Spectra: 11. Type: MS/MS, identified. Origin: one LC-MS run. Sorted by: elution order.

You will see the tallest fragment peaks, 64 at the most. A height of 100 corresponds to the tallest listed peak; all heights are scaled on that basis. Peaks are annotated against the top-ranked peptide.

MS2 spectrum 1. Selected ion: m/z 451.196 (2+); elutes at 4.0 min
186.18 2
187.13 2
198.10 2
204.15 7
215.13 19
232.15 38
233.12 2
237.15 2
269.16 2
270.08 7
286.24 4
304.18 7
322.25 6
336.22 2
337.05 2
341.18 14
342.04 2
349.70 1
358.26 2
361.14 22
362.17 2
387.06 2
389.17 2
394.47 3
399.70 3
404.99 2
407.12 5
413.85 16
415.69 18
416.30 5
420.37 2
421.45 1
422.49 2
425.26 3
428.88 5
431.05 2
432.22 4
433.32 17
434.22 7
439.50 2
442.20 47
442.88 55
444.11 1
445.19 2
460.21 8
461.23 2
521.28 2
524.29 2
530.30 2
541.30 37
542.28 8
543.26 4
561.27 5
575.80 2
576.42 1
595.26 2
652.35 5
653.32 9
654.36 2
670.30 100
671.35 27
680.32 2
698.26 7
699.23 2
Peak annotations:
y(2)-18: 186.18
b(2): 232.15
y(3): 341.18
b(3): 361.14
b(3) iso1: 362.17
b(7)^2: 413.85
y(7)^2: 415.69
y(4)-17: 425.26
a(4): 432.22
b(4): 460.21
b(4) iso1: 461.23
y(5)-17: 524.29
y(5): 541.30
y(5) iso1: 542.28
b(5): 561.27
y(6)-18: 652.35
y(6)-17: 653.32
y(6)-17 iso1: 654.36
y(6): 670.30
y(6) iso1: 671.35
b(6): 698.26
b(6) iso1: 699.23
Potential peptides:
1) AC[Carbamidomethyl]EVTHQG, 0.99
Calculated monoisotopic mass: 900.3760 Da
Explained intensity: 57%
Bond coverage: 7 of 7

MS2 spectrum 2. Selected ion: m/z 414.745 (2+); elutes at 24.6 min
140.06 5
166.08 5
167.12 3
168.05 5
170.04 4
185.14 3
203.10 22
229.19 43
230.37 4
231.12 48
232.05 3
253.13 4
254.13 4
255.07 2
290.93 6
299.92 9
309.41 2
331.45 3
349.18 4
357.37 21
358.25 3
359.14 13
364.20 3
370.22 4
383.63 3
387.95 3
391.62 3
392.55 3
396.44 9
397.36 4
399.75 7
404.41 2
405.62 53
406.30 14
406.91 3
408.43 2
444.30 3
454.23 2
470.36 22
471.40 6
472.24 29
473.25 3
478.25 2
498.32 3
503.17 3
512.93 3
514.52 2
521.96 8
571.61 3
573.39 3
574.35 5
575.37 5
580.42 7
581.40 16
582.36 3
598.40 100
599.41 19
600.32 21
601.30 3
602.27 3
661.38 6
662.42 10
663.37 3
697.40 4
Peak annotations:
a(2): 203.10
y(2): 229.19
b(2): 231.12
y(5)^2: 299.92
y(3): 357.37
y(3) iso1: 358.25
b(3): 359.14
precursor-18^2: 405.62
b(4)-18: 454.23
y(4): 470.36
y(4) iso1: 471.40
b(4): 472.24
b(4) iso1: 473.25
y(5)-17: 581.40
y(5): 598.40
y(5) iso1: 599.41
b(5): 600.32
b(5) iso1: 601.30
b(6): 697.40
Potential peptides:
1) TEQLKPL, 0.99
Calculated monoisotopic mass: 827.4753 Da
Explained intensity: 70%
Bond coverage: 5 of 6

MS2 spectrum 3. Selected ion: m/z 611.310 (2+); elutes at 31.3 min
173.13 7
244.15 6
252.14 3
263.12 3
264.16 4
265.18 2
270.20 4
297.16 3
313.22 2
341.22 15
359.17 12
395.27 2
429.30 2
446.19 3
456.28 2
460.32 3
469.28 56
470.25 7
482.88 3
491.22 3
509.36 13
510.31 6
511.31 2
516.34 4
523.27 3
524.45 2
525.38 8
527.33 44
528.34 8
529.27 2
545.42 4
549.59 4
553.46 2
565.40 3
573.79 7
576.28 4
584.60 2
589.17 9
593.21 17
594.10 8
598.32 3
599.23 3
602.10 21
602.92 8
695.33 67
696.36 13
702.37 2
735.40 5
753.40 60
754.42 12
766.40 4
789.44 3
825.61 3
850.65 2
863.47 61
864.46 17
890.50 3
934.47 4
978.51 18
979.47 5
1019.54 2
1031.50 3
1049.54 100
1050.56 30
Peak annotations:
y(3): 244.15
b(3)-18: 270.20
b(4)-18: 341.22
b(4): 359.17
b(5): 456.28
y(5): 469.28
y(5) iso1: 470.25
b(6)-18: 509.36
b(6): 527.33
b(6) iso1: 528.34
y(6): 598.32
precursor-18^2: 602.10
y(7): 695.33
y(7) iso1: 696.36
b(8)-18: 735.40
b(8): 753.40
b(8) iso1: 754.42
y(8): 766.40
y(9): 863.47
y(9) iso1: 864.46
y(10): 934.47
b(10): 978.51
b(10) iso1: 979.47
b(11)-18: 1031.50
b(11): 1049.54
b(11) iso1: 1050.56
Potential peptides:
1) VTSAPAPEPQAPG, 0.99
Calculated monoisotopic mass: 1220.6037 Da
Explained intensity: 79%
Bond coverage: 8 of 12

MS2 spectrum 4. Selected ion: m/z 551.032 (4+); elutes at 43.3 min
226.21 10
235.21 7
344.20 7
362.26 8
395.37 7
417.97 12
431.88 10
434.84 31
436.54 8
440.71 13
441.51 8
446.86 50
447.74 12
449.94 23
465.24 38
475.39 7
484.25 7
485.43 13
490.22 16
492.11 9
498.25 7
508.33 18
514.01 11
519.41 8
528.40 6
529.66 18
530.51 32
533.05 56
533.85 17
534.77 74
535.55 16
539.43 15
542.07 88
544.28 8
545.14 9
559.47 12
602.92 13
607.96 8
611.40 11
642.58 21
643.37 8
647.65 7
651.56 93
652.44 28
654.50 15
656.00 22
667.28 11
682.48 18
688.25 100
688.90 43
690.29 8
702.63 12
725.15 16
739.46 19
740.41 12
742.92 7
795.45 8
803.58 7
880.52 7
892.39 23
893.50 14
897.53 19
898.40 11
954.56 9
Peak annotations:
b(2): 235.21
y(12)^3: 434.84
y(8)^2: 446.86
b(8)^2: 449.94
b(9)^2: 498.25
b(10)-18^2: 533.05
b(10)^2: 542.07
y(15)^3: 545.14
y(10)^2: 559.47
y(11)^2: 602.92
y(12)^2 or y(5): 651.56
b(12)^2: 654.50
y(18)^3: 656.00
y(19)^3: 688.25
y(13)^2: 725.15
y(7): 795.45
b(8)-18: 880.52
y(8): 892.39
y(8) iso1: 893.50
Potential peptides:
1) HPKM[Oxidation]GPSFPSPKPGSERLSF at M+2, 0.95
Calculated monoisotopic mass: 2198.0943 Da
Explained intensity: 47%
Bond coverage: 9 of 19

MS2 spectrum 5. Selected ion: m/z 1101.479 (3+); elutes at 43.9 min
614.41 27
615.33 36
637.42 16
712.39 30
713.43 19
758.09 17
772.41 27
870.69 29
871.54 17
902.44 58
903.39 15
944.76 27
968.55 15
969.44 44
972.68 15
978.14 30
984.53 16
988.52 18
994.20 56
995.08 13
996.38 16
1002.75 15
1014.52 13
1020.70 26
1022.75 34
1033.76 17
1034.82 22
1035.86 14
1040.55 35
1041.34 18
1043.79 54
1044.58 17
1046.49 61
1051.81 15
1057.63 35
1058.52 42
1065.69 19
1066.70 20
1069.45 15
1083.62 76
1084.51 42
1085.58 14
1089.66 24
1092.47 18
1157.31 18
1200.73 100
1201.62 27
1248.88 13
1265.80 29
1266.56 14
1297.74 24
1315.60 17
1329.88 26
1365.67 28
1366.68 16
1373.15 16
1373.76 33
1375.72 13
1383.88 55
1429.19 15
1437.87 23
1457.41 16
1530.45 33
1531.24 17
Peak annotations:
y(14)^2: 758.09
b(8): 772.41
y(9): 902.44
y(9) iso1: 903.39
y(17)^2: 944.76
b(19)^2: 972.68
y(18)^2: 994.20
y(30)^3: 1020.70
b(30)^3: 1022.75
b(11): 1046.49
y(19)^2: 1051.81
y(22)^2: 1157.31
b(23)^2 or b(13): 1200.73
y(24)^2: 1265.80
b(25)^2: 1297.74
b(14): 1315.60
y(26)^2: 1329.88
y(27)^2: 1373.15
b(27)^2: 1383.88
y(28)^2: 1437.87
y(30)^2: 1530.45
Potential peptides:
1) NQGQESGAGC[Carbamidomethyl]GPGDVFPERRGQDGHGDQGNAF at M+1, 0.90
Calculated monoisotopic mass: 3300.3987 Da
Explained intensity: 40%
Bond coverage: 16 of 31

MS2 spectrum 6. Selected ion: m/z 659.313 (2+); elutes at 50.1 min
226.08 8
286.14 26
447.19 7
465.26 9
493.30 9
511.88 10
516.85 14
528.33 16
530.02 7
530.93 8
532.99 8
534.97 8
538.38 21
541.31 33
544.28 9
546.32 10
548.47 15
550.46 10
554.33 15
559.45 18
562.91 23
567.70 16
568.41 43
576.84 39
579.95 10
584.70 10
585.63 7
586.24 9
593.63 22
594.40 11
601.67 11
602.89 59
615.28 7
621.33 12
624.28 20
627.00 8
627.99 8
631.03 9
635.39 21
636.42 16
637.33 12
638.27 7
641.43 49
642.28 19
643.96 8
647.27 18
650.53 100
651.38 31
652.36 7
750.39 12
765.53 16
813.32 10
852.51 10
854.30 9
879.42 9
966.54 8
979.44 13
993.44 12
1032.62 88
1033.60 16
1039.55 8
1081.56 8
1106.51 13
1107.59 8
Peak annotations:
y(4): 493.30
b(5): 568.41
b(10)^2: 576.84
y(5): 621.33
precursor-18^2: 650.53
y(6): 750.39
y(7): 879.42
y(8): 993.44
y(9): 1106.51
y(9) iso1: 1107.59
Potential peptides:
1) PNLNEEQRNGF, 0.99
Calculated monoisotopic mass: 1316.6109 Da
Explained intensity: 23%
Bond coverage: 7 of 10

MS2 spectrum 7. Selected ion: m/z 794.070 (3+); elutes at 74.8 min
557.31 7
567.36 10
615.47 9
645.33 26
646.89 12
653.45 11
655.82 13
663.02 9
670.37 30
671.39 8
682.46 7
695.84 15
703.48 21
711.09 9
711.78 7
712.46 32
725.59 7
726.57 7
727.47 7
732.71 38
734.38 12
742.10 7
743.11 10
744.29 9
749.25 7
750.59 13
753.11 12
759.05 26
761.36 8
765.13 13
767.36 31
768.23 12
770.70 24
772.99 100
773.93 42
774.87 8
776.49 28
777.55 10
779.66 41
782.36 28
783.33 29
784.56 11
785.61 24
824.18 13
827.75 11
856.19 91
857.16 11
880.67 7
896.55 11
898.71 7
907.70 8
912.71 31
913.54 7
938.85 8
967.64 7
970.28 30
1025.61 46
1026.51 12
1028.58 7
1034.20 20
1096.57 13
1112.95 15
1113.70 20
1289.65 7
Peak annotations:
b(5): 557.31
y(5): 567.36
b(6): 670.37
b(6) iso1: 671.39
y(6): 682.46
y(20)^3: 732.71
b(14)^2: 743.11
y(14)^2: 750.59
b(7): 767.36
b(7) iso1: 768.23
y(21)^3: 770.70
y(7): 783.33
y(16)^2: 856.19
y(8): 896.55
y(17)^2: 912.71
y(18)^2: 970.28
y(9): 1025.61
y(9) iso1: 1026.51
y(19)^2: 1034.20
y(10): 1096.57
b(21)^2: 1112.95
Potential peptides:
1) ANKQDLPNAM[Oxidation]NAAEITDKLGLH, 0.98
Calculated monoisotopic mass: 2379.1853 Da
Explained intensity: 42%
Bond coverage: 15 of 21

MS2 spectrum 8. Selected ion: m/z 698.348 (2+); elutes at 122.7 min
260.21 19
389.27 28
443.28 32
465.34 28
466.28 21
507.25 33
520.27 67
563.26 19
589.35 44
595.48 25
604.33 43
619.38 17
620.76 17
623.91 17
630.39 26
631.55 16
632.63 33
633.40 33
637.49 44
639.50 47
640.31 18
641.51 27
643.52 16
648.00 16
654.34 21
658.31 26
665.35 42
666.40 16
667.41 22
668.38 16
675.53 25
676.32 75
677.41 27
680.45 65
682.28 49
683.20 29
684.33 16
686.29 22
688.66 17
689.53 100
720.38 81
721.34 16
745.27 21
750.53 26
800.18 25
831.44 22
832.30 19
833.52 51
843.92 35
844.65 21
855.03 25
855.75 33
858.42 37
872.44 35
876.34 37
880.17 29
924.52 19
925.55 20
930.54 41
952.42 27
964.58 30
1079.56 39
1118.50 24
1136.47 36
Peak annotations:
y(2): 260.21
y(3): 389.27
y(4): 520.27
b(5): 563.26
y(10)^2: 604.33
y(5): 633.40
y(11)^2: 648.00
b(6)-18: 658.31
b(6): 676.32
b(6) iso1: 677.41
precursor-18^2: 689.53
y(6): 720.38
y(6) iso1: 721.34
b(7)-18: 745.27
y(7): 833.52
b(8)-18: 858.42
b(8): 876.34
y(8): 964.58
y(9): 1079.56
b(10)-18: 1118.50
b(10): 1136.47
Potential peptides:
1) TSQDMLSIMEKL, 0.99
Calculated monoisotopic mass: 1394.6785 Da
Explained intensity: 41%
Bond coverage: 10 of 11

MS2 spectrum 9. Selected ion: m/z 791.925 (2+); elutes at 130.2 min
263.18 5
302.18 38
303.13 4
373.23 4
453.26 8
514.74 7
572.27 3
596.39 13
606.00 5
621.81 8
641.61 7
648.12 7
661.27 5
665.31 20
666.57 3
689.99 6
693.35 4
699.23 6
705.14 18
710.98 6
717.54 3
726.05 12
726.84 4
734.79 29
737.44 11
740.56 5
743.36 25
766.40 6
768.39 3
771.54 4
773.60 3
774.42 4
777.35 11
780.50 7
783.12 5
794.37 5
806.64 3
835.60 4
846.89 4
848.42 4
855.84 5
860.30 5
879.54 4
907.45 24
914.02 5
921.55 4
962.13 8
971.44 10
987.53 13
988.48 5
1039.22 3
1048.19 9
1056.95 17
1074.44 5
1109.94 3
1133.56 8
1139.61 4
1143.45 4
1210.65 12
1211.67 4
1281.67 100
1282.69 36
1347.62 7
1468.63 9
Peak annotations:
y(2): 302.18
y(3): 373.23
b(5): 596.39
a(6): 665.31
b(6): 693.35
y(7): 777.35
precursor-18^2: 783.12
b(7): 806.64
b(8): 921.55
y(9): 987.53
y(9) iso1: 988.48
b(10): 1139.61
b(11): 1210.65
b(11) iso1: 1211.67
b(12): 1281.67
b(12) iso1: 1282.69
Potential peptides:
1) RVINLPLDSMAAPW, 0.99
Calculated monoisotopic mass: 1581.8337 Da
Explained intensity: 44%
Bond coverage: 7 of 13

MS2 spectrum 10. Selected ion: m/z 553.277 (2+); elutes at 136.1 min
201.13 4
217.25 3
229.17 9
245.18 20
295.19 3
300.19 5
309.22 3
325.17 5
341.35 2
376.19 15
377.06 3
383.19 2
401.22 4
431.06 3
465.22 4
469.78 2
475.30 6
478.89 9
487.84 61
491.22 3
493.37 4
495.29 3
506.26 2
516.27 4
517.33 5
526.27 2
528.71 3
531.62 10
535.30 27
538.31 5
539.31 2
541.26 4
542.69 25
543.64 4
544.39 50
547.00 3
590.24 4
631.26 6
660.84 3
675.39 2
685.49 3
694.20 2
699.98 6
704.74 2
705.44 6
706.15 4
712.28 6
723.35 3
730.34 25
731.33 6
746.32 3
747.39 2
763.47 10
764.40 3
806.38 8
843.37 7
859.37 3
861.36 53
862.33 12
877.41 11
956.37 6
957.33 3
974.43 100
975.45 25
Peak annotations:
a(2): 201.13
b(2): 229.17
y(2): 245.18
b(3): 300.19
y(3): 376.19
y(3) iso1: 377.06
b(4)-18: 383.19
b(4): 401.22
y(4): 475.30
b(5): 516.27
precursor-18^2: 544.39
y(5): 590.24
b(6): 631.26
y(6): 705.44
b(7)-18: 712.28
b(7): 730.34
b(7) iso1: 731.33
y(7): 806.38
b(8)-18: 843.37
y(8)-18: 859.37
b(8): 861.36
b(8) iso1: 862.33
y(8): 877.41
b(9)-18: 956.37
b(9)-18 iso1: 957.33
b(9): 974.43
b(9) iso1: 975.45
Potential peptides:
1) DLATDDVMLL, 0.99
Calculated monoisotopic mass: 1104.5373 Da
Explained intensity: 63%
Bond coverage: 8 of 9

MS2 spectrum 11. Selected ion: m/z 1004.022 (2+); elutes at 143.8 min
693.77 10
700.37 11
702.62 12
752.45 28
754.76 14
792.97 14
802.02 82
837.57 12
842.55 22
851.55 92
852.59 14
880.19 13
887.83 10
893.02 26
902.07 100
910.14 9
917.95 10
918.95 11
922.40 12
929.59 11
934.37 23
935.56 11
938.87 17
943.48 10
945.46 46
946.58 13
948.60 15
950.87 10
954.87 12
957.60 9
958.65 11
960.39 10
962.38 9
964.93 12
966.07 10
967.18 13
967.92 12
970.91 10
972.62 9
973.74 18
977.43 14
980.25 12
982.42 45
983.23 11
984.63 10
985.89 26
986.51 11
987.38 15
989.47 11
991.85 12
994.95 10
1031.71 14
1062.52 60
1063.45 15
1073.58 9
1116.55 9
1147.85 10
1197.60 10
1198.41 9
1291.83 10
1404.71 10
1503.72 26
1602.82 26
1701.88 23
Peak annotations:
b(6): 700.37
b(15)^2: 802.02
b(16)^2: 851.55
b(17)^2: 902.07
b(8): 934.37
b(8) iso1: 935.56
y(9): 945.46
y(9) iso1: 946.58
precursor-18^2: 994.95
b(9): 1062.52
b(9) iso1: 1063.45
y(10): 1073.58
b(13): 1404.71
b(14): 1503.72
b(15): 1602.82
b(16): 1701.88
Potential peptides:
1) RGFPEISFQPSSAVVVTW, 0.90
Calculated monoisotopic mass: 2006.0262 Da
Explained intensity: 46%
Bond coverage: 8 of 17

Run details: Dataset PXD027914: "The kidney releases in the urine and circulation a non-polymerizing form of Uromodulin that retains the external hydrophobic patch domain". This sample is of Homo sapiens origin. Peptides were produced with chymotrypsin as the protease. The technique used to fragment the peptides was CID. The fragment scans are low resolution (about ±0.5 m/z).